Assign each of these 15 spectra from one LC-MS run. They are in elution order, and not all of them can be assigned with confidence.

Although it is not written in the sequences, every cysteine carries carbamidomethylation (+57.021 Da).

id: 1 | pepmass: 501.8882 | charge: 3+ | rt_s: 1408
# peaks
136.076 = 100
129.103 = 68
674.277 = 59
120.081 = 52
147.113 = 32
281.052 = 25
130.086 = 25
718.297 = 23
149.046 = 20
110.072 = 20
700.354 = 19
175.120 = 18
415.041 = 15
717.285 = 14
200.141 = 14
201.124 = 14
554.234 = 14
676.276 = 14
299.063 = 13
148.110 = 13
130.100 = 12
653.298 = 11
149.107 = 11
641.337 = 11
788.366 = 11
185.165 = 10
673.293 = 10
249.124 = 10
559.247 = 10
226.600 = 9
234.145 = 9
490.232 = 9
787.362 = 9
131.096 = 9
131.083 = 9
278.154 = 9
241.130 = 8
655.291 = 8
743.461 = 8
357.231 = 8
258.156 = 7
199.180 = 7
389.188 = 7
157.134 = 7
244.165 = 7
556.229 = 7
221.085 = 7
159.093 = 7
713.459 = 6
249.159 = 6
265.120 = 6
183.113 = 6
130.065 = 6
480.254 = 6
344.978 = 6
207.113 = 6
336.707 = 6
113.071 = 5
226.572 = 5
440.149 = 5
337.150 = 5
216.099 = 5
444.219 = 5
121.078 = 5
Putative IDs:
* TREGN(+0.98)DLYM(+15.99)EMK 0.95
Precursor error: +3.1 ppm
Cleavages seen: 8 of 11
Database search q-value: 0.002
Protein match: ATP synthase subunit beta, chloroplastic (atpB, P19366)
Measured neutral mass: 1502.643 Da
Annotated peaks: 147.11 -> y1 +K, 278.15 -> y2 +M, 554.23 -> y4 +M(+15.99)E, 717.29 -> y5 +Y, 258.16 -> b2 +TR, 444.22 -> b4 +EG, 559.25 -> b5 +N(+0.98), 674.28 -> b6 +D, 787.36 -> b7 +L, 129.10 -> y1-H2O, 130.09 -> y1-NH3, 389.19 -> y3-H2O, 490.23 -> y4-CH4SO, 653.30 -> y5-CH4SO, 241.13 -> b2-NH3, 440.15 -> internal-YM(+15.99)E, 136.08 -> imm Y

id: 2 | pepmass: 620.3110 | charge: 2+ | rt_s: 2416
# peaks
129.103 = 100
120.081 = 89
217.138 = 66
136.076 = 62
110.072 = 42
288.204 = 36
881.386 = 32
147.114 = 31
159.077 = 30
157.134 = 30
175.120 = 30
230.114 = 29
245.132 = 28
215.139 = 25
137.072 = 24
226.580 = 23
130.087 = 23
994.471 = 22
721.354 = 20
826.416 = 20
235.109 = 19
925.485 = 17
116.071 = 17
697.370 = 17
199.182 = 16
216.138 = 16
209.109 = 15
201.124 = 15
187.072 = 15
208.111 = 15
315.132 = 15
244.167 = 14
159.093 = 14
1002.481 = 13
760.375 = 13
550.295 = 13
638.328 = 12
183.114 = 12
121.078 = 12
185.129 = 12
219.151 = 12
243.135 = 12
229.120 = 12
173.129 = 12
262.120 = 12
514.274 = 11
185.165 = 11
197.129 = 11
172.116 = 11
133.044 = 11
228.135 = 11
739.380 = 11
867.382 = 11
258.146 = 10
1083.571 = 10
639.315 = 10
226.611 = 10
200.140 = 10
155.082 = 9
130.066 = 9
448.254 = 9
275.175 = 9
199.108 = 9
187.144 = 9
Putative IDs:
* DAQVEFGAFQK 0.95
Precursor error: +11.5 ppm
Cleavages seen: 6 of 10
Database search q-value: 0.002
Protein match: Photosystem II CP47 reaction center protein (psbB, P56777)
Measured neutral mass: 1238.607 Da
Annotated peaks: 147.11 -> y1 +K, 275.18 -> y2 +Q, 697.37 -> y6, 826.42 -> y7 +E, 925.49 -> y8 +V, 187.07 -> b2 +DA, 315.13 -> b3 +Q, 129.10 -> y1-H2O, 130.09 -> y1-NH3, 258.15 -> y2-NH3, 159.08 -> a2, 120.08 -> imm F

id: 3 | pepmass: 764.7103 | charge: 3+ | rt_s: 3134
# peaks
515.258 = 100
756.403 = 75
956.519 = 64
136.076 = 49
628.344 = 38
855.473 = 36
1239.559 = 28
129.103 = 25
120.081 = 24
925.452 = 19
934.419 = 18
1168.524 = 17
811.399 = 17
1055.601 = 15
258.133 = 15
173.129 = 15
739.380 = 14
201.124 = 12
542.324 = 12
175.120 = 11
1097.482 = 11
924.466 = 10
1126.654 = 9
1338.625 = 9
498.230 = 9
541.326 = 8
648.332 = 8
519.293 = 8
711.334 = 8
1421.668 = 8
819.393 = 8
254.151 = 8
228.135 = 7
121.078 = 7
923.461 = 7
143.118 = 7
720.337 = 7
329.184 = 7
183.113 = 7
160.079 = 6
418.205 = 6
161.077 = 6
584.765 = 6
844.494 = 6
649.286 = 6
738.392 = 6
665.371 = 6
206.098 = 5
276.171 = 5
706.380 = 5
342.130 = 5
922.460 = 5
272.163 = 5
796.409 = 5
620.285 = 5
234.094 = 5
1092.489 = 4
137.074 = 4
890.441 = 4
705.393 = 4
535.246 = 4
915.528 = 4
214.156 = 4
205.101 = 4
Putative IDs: no confident match
Measured neutral mass: 2291.109 Da

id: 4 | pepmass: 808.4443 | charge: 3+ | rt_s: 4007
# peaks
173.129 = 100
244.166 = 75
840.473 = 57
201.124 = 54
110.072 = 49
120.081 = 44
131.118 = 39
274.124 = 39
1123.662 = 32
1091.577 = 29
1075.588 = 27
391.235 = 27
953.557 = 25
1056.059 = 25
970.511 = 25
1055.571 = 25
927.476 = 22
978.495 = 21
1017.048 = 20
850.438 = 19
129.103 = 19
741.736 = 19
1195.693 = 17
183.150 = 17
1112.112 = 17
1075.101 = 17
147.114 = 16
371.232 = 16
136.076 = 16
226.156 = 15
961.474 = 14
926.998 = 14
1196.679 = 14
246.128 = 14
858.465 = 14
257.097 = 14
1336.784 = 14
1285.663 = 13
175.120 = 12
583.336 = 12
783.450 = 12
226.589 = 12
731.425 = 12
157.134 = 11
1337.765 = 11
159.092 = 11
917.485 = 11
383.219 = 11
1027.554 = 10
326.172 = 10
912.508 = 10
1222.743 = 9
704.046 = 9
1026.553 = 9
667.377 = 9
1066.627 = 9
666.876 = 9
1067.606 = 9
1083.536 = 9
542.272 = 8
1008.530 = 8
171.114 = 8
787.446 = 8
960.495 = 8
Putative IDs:
* SILGLSHGFLLGHLQSSGLDFPK 0.99
Precursor error: +4.2 ppm
Cleavages seen: 16 of 22
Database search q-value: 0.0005
Protein match: Ketol-acid reductoisomerase, chloroplastic (At3g58610, Q05758)
Measured neutral mass: 2422.311 Da
Annotated peaks: 147.11 -> y1 +K, 244.17 -> y2 +P, 391.24 -> y3 +F, 850.44 -> y8, 978.50 -> y9 +Q, 1091.58 -> y10 +L, 1285.66 -> y12 +GH, 858.47 -> y16^2, 927.00 -> y17^2 +H, 970.51 -> y18^2 +S, 1055.57 -> y20^2 +GL, 704.05 -> y20^3, 1112.11 -> y21^2 +L, 741.74 -> y21^3, 201.12 -> b2 +SI, 371.23 -> b4 +LG, 383.22 -> b8^2, 912.51 -> b9 +F, 1195.69 -> b12 +LLG, 666.88 -> b13^2 +H, 787.45 -> b15^2 +LQ, 1017.05 -> b20^2, 129.10 -> y1-H2O, 226.16 -> y2-H2O, 960.50 -> y9-H2O, 961.47 -> y9-NH3, 1008.53 -> b20-NH3^2, 173.13 -> a2, 171.11 -> internal-LG, 110.07 -> imm H, 120.08 -> imm F, 667.38 -> b13^2 M+1

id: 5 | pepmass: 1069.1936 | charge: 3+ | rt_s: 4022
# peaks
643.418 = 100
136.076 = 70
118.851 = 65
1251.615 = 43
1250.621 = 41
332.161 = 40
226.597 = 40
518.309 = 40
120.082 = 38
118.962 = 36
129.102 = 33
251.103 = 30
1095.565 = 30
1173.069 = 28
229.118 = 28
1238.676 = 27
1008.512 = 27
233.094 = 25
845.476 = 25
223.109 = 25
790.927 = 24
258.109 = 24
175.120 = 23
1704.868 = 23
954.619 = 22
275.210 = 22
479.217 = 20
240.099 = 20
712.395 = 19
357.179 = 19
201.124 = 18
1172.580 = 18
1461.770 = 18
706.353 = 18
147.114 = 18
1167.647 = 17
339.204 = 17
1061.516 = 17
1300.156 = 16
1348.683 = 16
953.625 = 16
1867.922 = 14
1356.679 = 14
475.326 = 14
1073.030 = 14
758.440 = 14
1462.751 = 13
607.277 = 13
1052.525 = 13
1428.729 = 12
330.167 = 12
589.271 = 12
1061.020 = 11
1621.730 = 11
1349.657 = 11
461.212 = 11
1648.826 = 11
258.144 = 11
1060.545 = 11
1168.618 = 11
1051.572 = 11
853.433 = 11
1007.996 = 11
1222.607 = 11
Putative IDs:
* YSVEQVGVTVEFYGGELN(-17.03)GVSYSDPATVKK 0.70
Measured neutral mass: 3204.559 Da
Annotated peaks: 147.11 -> y1 +K, 275.21 -> y2 +K, 475.33 -> y4 +TV, 643.42 -> y6 +PA, 758.44 -> y7 +D, 845.48 -> y8 +S, 1095.57 -> y10 +SY, 1348.68 -> y13 +N(-17.03)GV, 1461.77 -> y14 +L, 1704.87 -> y17 +GGE, 1867.92 -> y18 +Y, 1008.00 -> y19^2 +F, 1172.58 -> y22^2 +TVE, 1250.62 -> y24^2 +GV, 1300.16 -> y25^2 +V, 251.10 -> b2 +YS, 479.22 -> b4 +VE, 607.28 -> b5 +Q, 706.35 -> b6 +V, 129.10 -> y1-H2O, 233.09 -> b2-H2O, 332.16 -> b3-H2O, 461.21 -> b4-H2O, 589.27 -> b5-H2O, 223.11 -> a2, 201.12 -> internal-VT, 229.12 -> internal-VE, 240.10 -> internal-EQ-H2O, 258.11 -> internal-EQ, 258.14 -> internal-GVT, 330.17 -> internal-TVE, 357.18 -> internal-VEQ, 120.08 -> imm F, 136.08 -> imm Y

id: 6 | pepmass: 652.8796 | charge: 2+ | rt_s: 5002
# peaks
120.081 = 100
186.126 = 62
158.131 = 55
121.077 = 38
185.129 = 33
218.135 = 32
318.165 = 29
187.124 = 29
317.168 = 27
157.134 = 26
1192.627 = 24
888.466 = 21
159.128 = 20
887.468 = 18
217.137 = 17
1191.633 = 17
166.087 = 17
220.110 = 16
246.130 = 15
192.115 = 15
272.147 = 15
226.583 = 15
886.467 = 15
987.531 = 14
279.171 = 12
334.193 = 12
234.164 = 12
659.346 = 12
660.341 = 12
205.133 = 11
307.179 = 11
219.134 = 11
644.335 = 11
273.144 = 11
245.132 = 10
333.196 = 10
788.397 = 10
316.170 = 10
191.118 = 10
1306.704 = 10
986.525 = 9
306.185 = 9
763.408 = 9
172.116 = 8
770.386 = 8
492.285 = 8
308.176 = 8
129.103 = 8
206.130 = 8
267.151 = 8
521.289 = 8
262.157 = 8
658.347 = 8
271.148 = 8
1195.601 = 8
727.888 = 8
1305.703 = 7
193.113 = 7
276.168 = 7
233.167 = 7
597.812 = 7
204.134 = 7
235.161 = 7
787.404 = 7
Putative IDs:
* ITNLTLSPSVIF 0.40
Measured neutral mass: 1303.745 Da
Annotated peaks: 166.09 -> y1 +F, 279.17 -> y2 +I, 120.08 -> imm F

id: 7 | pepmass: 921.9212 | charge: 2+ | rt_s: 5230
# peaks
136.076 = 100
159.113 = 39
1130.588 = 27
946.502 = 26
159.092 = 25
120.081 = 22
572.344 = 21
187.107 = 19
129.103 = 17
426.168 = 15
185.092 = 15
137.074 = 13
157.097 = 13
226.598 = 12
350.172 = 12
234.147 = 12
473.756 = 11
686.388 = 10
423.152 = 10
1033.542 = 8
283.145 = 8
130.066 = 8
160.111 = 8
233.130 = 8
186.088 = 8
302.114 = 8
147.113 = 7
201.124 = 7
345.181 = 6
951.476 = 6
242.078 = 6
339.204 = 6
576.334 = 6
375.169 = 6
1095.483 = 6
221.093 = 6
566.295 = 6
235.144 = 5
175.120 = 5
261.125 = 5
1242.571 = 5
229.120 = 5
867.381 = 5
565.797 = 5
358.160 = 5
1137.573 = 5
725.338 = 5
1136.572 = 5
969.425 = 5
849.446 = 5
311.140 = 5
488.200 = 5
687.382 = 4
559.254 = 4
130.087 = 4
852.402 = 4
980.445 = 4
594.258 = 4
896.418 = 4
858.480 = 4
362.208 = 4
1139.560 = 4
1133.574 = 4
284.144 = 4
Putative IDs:
* DEKDLFDIMDDW(+31.99)LR 0.30
* DEKDLFDIM(+31.99)DDWLR 0.10
The site of the modification is ambiguous.
Measured neutral mass: 1841.828 Da
Annotated peaks, assuming the first: 175.12 -> y1 +R, 1095.48 -> y8, 488.20 -> b4, 345.18 -> a3, 120.08 -> imm F, 159.09 -> imm W

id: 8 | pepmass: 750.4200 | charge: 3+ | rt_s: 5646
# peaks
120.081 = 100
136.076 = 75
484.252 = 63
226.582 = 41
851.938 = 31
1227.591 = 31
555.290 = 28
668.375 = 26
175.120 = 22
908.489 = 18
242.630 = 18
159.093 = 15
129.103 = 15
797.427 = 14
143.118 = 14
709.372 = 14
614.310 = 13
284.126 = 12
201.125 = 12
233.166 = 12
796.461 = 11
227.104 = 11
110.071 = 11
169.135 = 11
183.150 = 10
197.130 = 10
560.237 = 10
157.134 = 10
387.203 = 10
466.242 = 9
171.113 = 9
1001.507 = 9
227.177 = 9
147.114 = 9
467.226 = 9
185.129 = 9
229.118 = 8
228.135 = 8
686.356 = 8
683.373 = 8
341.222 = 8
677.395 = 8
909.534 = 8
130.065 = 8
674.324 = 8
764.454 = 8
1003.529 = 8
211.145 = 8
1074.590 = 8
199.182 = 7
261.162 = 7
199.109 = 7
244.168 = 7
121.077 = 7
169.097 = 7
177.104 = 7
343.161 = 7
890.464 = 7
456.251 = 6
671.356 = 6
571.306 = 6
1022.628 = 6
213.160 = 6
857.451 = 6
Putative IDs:
* GALN(+0.98)VGAVLILPEGFELAPPDR 0.90
Precursor error: +12.4 ppm
Cleavages seen: 12 of 21
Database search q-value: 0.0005
Measured neutral mass: 2248.238 Da
Annotated peaks: 175.12 -> y1 +R, 387.20 -> y3 +PD, 484.25 -> y4 +P, 242.63 -> y4^2, 555.29 -> y5 +A, 668.38 -> y6 +L, 797.43 -> y7 +E, 1001.51 -> y9 +GF, 1227.59 -> y11 +PE, 614.31 -> y11^2, 456.25 -> b5, 683.37 -> b8 +GAV, 796.46 -> b9 +L, 909.53 -> b10 +I, 1022.63 -> b11 +L, 466.24 -> y4-H2O, 467.23 -> y4-NH3, 143.12 -> internal-AV-CO, 157.13 -> internal-AL-CO, 169.10 -> internal-AP, 171.11 -> internal-AV, 183.15 -> internal-LP-CO, 185.13 -> internal-AL, 199.11 -> internal-PE-CO, 199.18 -> internal-LI-CO, 201.13 -> internal-LN(+0.98)-CO, 211.15 -> internal-LP, 213.16 -> internal-VL, 227.10 -> internal-PE, 227.18 -> internal-LI, 228.14 -> internal-VGA, 229.12 -> internal-LN(+0.98), 284.13 -> internal-PEG, 341.22 -> internal-GAVL, 343.16 -> internal-N(+0.98)VGA, 560.24 -> internal-PEGFE, 120.08 -> imm F

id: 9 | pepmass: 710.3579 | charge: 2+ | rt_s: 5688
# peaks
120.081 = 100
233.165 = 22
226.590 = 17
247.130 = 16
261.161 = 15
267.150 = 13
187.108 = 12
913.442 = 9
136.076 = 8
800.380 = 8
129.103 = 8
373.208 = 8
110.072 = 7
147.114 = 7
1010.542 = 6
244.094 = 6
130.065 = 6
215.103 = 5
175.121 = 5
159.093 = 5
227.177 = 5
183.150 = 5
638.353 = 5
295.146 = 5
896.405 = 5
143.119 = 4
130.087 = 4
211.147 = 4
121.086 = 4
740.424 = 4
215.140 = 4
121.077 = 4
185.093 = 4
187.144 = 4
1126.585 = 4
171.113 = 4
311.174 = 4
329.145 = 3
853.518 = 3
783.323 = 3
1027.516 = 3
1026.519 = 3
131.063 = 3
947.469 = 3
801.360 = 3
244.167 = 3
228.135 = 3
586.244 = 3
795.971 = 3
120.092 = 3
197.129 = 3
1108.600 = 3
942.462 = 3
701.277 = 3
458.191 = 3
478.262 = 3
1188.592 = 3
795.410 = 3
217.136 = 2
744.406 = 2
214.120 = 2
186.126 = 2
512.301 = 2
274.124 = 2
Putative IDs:
* DVNEQDVLLFID 0.99
Precursor error: +5.9 ppm
Cleavages seen: 8 of 11
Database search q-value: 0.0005
Protein match: ATP synthase subunit beta, chloroplastic (atpB, P19366)
Measured neutral mass: 1418.701 Da
Annotated peaks: 247.13 -> y2 +ID, 215.10 -> b2 +DV, 329.15 -> b3 +N, 458.19 -> b4 +E, 586.24 -> b5 +Q, 701.28 -> b6 +D, 913.44 -> b8 +VL, 1026.52 -> b9 +L, 1188.59 -> y10-NH3, 783.32 -> b7-NH3, 896.41 -> b8-NH3, 187.11 -> a2, 120.08 -> imm F, 121.09 -> imm F M+1, 1027.52 -> b9 M+1

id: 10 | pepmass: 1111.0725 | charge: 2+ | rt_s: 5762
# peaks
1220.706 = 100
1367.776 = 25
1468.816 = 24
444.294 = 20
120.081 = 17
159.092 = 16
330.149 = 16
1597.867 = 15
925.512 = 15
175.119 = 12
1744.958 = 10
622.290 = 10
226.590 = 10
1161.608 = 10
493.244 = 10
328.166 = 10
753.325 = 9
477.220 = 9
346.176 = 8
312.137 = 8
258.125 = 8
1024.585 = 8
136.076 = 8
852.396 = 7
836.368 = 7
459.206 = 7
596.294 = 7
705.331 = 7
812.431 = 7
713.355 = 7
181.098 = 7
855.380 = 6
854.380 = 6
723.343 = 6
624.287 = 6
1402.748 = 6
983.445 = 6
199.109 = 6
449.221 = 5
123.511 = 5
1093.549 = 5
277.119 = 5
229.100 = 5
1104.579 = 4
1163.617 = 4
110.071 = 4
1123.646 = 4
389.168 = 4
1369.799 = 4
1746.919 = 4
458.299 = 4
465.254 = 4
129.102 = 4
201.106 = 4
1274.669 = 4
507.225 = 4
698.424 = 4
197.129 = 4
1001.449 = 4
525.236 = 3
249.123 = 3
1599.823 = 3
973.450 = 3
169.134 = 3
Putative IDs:
* MPTFFETFPVVLVD(-18.01)GDGIVR 0.45
* MPTFFETFPVVLVDGD(-18.01)GIVR 0.45
The site of the modification is ambiguous.
Protein match: Photosystem II CP47 reaction center protein (psbB, P56777)
Measured neutral mass: 2220.130 Da
Annotated peaks, assuming the first: 175.12 -> y1 +R, 444.29 -> y4 +GIV, 713.36 -> y7 +D(-18.01)GD, 812.43 -> y8 +V, 925.51 -> y9 +L, 1024.59 -> y10 +V, 1123.65 -> y11 +V, 1220.71 -> y12 +P, 1367.78 -> y13 +F, 1468.82 -> y14 +T, 1597.87 -> y15 +E, 1744.96 -> y16 +F, 229.10 -> b2 +MP, 330.15 -> b3 +T, 477.22 -> b4 +F, 624.29 -> b5 +F, 753.33 -> b6 +E, 854.38 -> b7 +T, 1001.45 -> b8 +F, 312.14 -> b3-H2O, 459.21 -> b4-H2O, 836.37 -> b7-H2O, 983.45 -> b8-H2O, 201.11 -> a2, 449.22 -> a4, 596.29 -> a5, 973.45 -> a8, 169.13 -> internal-PV-CO, 181.10 -> internal-PT-H2O, 197.13 -> internal-PV, 199.11 -> internal-PT, 249.12 -> internal-TF, 277.12 -> internal-FE, 328.17 -> internal-PTF-H2O, 346.18 -> internal-PTF, 493.24 -> internal-PTFF, 525.24 -> internal-TFFE, 622.29 -> internal-PTFFE, 120.08 -> imm F, 855.38 -> b7 M+1

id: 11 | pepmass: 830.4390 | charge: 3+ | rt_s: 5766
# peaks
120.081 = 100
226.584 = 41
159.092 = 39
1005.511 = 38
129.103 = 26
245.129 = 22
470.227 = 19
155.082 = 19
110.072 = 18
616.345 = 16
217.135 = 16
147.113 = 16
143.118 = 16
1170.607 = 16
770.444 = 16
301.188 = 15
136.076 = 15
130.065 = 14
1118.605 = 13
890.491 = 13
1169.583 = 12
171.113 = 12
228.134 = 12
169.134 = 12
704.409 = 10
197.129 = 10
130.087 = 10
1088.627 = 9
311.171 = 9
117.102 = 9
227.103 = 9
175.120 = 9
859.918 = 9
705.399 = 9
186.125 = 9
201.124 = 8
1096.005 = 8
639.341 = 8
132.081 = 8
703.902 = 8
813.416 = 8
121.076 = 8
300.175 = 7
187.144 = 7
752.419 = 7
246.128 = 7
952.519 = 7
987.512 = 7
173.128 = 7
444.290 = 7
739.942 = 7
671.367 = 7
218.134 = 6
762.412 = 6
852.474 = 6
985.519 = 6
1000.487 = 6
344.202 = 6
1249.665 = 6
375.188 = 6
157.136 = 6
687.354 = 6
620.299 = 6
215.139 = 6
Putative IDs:
* AVGGSLTAIPGLSDMIDDTVDTIVK selected as M+1 0.90
Cleavages seen: 7 of 24
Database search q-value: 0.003
Measured neutral mass: 2488.295 Da (M+1 peak)
Annotated peaks: 147.11 -> y1 +K, 890.49 -> y8, 1005.51 -> y9 +D, 1118.61 -> y10 +I, 859.92 -> y16^2, 171.11 -> b2 +AV, 228.13 -> b3 +G, 770.44 -> b9, 129.10 -> y1-H2O, 130.09 -> y1-NH3, 987.51 -> y9-H2O, 639.34 -> b8-H2O, 752.42 -> b9-H2O, 143.12 -> a2, 470.23 -> internal-PGLSD

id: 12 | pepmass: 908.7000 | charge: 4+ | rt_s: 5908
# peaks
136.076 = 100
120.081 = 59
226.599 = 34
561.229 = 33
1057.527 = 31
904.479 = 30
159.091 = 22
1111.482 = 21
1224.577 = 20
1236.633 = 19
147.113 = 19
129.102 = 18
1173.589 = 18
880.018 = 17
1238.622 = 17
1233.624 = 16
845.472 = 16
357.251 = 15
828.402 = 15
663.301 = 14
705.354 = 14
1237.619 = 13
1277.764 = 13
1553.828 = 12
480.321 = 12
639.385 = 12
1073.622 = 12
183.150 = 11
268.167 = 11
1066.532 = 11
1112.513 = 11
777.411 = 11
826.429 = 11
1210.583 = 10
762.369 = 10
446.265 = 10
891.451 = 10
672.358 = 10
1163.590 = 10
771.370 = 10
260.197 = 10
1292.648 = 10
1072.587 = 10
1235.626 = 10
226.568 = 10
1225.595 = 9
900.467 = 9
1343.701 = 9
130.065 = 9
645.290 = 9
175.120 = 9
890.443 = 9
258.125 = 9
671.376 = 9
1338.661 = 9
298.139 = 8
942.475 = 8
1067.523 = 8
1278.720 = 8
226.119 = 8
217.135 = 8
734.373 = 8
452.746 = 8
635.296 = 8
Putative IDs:
* VAGDGPLGEAEDLLYPGGSFDPLGLATDPEAFAELK 0.55
Measured neutral mass: 3630.771 Da
Annotated peaks: 147.11 -> y1 +K, 260.20 -> y2 +L, 904.48 -> y8, 452.75 -> y8^2, 1066.53 -> y21^2, 1111.48 -> b12, 1224.58 -> b13 +L, 129.10 -> y1-H2O, 1173.59 -> y11-H2O, 1343.70 -> y13-H2O, 672.36 -> y13-H2O^2, 1553.83 -> y15-H2O, 777.41 -> y15-H2O^2, 1057.53 -> y21-H2O^2, 268.17 -> internal-GPL, 298.14 -> internal-PEA, 561.23 -> internal-PGGSFD, 645.29 -> internal-PEAFAE, 120.08 -> imm F, 136.08 -> imm Y

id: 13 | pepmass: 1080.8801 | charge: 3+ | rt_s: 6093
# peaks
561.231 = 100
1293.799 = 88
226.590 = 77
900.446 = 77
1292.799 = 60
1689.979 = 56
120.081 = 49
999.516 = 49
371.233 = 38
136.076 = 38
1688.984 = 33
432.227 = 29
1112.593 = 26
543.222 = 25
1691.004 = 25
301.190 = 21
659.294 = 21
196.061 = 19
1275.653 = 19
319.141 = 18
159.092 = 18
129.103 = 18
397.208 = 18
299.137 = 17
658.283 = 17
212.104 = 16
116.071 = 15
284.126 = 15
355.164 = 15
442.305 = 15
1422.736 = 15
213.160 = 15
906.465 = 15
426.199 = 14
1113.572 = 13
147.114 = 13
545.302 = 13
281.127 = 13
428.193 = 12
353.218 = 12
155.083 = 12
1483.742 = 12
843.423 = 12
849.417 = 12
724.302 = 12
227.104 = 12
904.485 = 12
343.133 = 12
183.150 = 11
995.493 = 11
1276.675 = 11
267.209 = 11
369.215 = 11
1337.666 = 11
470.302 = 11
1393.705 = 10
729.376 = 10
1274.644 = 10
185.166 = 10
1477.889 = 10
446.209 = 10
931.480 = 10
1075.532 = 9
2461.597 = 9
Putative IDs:
* GFNLILSGEFDSLPEQAFYLVGNIDEAT(-18.01)AK 0.30
Measured neutral mass: 3239.618 Da
Annotated peaks: 147.11 -> y1 +K, 301.19 -> y3 +T(-18.01)A, 729.38 -> y7, 843.42 -> y8 +N, 900.45 -> y9 +G, 999.52 -> y10 +V, 1112.59 -> y11 +L, 1275.65 -> y12 +Y, 1422.74 -> y13 +F, 319.14 -> b3 +GFN, 432.23 -> b4 +L, 545.30 -> b5 +I, 931.48 -> b9, 1393.71 -> b13, 129.10 -> y1-H2O, 284.13 -> internal-EAT(-18.01), 355.16 -> internal-PEQ, 426.20 -> internal-PEQA, 120.08 -> imm F, 136.08 -> imm Y

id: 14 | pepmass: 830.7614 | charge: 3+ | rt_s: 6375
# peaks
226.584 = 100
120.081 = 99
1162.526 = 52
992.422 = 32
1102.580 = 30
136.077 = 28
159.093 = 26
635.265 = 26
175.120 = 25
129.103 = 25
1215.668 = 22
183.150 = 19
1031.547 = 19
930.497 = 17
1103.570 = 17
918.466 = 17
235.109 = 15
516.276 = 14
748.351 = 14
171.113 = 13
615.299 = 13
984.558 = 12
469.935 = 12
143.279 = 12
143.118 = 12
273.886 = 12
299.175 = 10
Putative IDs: unassigned
Measured neutral mass: 2489.262 Da

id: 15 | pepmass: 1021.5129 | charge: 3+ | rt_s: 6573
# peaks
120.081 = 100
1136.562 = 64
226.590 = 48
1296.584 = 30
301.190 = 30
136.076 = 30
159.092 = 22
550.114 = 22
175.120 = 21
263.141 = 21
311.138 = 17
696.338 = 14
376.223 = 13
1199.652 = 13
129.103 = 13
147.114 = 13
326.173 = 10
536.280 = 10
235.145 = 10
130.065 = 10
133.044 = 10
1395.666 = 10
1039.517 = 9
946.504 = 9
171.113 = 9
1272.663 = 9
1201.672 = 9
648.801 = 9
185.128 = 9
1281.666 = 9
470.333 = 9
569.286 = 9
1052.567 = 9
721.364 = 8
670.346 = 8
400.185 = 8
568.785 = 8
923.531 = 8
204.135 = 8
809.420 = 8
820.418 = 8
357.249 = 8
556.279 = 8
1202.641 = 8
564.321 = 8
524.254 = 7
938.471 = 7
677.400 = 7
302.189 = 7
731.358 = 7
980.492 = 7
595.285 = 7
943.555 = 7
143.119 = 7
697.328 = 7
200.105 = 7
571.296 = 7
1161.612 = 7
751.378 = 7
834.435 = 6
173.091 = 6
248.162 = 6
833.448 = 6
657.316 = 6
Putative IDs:
* YVILFFYPLDFTFVCPTEITAFSDR selected as M+1 0.99
Cleavages seen: 13 of 24
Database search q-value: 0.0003
Measured neutral mass: 3061.517 Da (M+1 peak)
Annotated peaks: 175.12 -> y1 +R, 524.25 -> y4 +FSD, 595.29 -> y5 +A, 696.34 -> y6 +T, 809.42 -> y7 +I, 938.47 -> y8 +E, 1039.52 -> y9 +T, 1136.56 -> y10 +P, 568.79 -> y10^2, 1296.58 -> y11 +C, 648.80 -> y11^2, 1395.67 -> y12 +V, 263.14 -> b2 +YV, 376.22 -> b3 +I, 946.50 -> b7, 235.15 -> a2, 173.09 -> internal-TA, 326.17 -> internal-PLD, 571.30 -> internal-LFFY, 721.36 -> internal-PLDFTF, 120.08 -> imm F, 133.04 -> imm C(cam), 136.08 -> imm Y, 569.29 -> y10^2 M+1

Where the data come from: Origin (species): Arabidopsis thaliana. Thylakoid proteins reduced (TCEP), alkylated (iodoacetamide), trypsin in-solution digest, C18 desalting; nano-LC (Ultimate 3000, PepMap C18) on Orbitrap Exploris 240 with a long acetonitrile gradient; 15N metabolic labelling for turnover. Sample conditions: strain: Col-0; genotype: wild type; treatment: 15N metabolic labelling. Enzyme: trypsin. The peptide ions were fragmented by HCD; the mass spectrometer was Orbitrap Exploris 240.